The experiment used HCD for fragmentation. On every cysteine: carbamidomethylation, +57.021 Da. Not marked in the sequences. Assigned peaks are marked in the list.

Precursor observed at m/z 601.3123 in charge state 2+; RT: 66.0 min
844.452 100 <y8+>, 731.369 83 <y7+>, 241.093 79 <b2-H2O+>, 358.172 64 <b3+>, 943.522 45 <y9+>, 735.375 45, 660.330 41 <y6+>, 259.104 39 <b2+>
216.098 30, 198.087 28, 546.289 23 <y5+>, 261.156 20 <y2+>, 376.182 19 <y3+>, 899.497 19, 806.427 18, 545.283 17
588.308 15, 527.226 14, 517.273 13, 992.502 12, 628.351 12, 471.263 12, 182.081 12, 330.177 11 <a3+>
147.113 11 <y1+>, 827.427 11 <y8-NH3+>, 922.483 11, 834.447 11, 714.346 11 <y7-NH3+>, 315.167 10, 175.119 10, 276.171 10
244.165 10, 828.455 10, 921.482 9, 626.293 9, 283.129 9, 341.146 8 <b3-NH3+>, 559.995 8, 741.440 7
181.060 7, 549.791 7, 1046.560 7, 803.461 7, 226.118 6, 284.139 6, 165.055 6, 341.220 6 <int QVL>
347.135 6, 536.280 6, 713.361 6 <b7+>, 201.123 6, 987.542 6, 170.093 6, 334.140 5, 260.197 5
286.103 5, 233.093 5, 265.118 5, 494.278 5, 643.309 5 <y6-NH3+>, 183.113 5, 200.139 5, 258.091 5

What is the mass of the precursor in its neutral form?
Subtract 1.00728 from the m/z and multiply the result by 2: 1200.610 Da.

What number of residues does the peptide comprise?
Its length is 11 residues.

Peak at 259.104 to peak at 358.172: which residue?
Taking the difference yields 99.068, in agreement with valine (V), residue mass 99.068.

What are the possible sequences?
(carb)-SQVLANGLDNK, probability 0.99

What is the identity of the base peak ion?
m/z 844.452 represents y8+, namely the last 8 residues (LANGLDNK), charge 1+.